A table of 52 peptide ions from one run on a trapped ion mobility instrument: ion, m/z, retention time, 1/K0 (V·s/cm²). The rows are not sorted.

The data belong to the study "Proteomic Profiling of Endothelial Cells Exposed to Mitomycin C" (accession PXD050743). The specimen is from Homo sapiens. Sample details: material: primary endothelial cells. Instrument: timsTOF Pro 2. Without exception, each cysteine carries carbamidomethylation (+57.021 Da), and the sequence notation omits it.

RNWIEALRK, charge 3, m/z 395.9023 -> 1/K0 0.710, RT 20.7 min
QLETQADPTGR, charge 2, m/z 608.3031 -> 1/K0 0.891, RT 9.5 min
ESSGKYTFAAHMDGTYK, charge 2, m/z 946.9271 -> 1/K0 1.103, RT 17.5 min
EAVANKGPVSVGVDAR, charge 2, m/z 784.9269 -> 1/K0 1.041, RT 15.5 min
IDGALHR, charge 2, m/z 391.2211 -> 1/K0 0.732, RT 7.3 min
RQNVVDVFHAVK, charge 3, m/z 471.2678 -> 1/K0 0.774, RT 23.0 min
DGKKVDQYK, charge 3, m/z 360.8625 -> 1/K0 0.707, RT 5.1 min
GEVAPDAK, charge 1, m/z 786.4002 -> 1/K0 1.087, RT 6.6 min
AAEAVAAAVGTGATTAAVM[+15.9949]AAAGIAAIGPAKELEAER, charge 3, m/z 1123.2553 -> 1/K0 1.366, RT 60.1 min
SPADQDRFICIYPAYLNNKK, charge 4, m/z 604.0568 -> 1/K0 0.844, RT 37.7 min
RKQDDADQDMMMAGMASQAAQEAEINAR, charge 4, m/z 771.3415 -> 1/K0 1.012, RT 38.5 min
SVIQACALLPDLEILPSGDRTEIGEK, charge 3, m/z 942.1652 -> 1/K0 1.110, RT 58.3 min
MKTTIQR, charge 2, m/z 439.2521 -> 1/K0 0.788, RT 6.8 min
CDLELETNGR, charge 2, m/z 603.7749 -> 1/K0 0.908, RT 16.2 min
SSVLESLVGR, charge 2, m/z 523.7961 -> 1/K0 0.834, RT 37.8 min
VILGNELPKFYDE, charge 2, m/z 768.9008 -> 1/K0 1.029, RT 47.0 min
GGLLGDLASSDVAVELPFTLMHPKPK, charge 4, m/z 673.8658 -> 1/K0 0.928, RT 60.7 min
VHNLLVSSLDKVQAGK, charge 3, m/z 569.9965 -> 1/K0 0.867, RT 28.7 min
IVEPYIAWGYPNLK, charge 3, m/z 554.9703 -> 1/K0 0.853, RT 52.5 min
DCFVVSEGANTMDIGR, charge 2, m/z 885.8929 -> 1/K0 1.075, RT 35.5 min
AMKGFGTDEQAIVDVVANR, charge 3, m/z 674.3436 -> 1/K0 0.861, RT 42.6 min
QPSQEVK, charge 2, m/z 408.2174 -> 1/K0 0.731, RT 22.5 min
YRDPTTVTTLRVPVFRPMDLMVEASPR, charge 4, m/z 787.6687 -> 1/K0 0.974, RT 54.3 min
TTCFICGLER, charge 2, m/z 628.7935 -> 1/K0 0.904, RT 30.5 min
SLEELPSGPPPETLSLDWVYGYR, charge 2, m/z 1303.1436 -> 1/K0 1.321, RT 59.9 min
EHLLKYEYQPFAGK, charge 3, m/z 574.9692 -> 1/K0 0.843, RT 25.4 min
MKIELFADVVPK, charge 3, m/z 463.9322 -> 1/K0 0.755, RT 48.3 min
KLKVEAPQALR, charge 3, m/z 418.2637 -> 1/K0 0.749, RT 15.1 min
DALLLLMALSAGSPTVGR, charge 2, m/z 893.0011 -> 1/K0 1.195, RT 62.9 min
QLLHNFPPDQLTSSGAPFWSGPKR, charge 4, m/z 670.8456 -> 1/K0 0.954, RT 46.5 min
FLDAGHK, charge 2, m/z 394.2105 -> 1/K0 0.754, RT 8.4 min
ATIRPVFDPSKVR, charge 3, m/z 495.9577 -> 1/K0 0.829, RT 23.6 min
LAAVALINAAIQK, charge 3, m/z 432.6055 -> 1/K0 0.783, RT 50.4 min
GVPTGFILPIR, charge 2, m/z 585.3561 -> 1/K0 0.882, RT 52.6 min
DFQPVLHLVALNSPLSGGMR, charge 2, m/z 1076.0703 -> 1/K0 1.224, RT 58.8 min
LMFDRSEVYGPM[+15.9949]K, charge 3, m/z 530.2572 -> 1/K0 0.790, RT 24.9 min
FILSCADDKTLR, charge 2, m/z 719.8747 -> 1/K0 1.055, RT 25.6 min
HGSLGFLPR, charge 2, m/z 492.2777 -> 1/K0 0.830, RT 23.7 min
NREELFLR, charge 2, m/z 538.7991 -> 1/K0 0.881, RT 19.6 min
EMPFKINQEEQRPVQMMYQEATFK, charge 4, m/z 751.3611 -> 1/K0 0.942, RT 44.3 min
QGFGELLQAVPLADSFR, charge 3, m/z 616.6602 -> 1/K0 0.915, RT 60.8 min
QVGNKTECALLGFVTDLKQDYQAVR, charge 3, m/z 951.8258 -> 1/K0 1.181, RT 56.2 min
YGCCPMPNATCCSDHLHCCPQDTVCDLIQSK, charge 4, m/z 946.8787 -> 1/K0 0.947, RT 34.9 min
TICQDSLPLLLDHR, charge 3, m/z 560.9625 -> 1/K0 0.843, RT 42.5 min
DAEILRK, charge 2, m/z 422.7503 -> 1/K0 0.773, RT 9.3 min
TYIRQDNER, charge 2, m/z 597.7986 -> 1/K0 0.906, RT 6.5 min
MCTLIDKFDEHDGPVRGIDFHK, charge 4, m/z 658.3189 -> 1/K0 0.891, RT 36.1 min
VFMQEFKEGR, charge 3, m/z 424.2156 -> 1/K0 0.768, RT 20.0 min
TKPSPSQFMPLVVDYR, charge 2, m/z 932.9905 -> 1/K0 1.121, RT 44.8 min
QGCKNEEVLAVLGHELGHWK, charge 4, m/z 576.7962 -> 1/K0 0.831, RT 45.3 min
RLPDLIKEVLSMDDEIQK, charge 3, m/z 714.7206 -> 1/K0 0.950, RT 60.0 min
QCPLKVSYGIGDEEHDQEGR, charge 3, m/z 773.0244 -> 1/K0 1.004, RT 20.0 min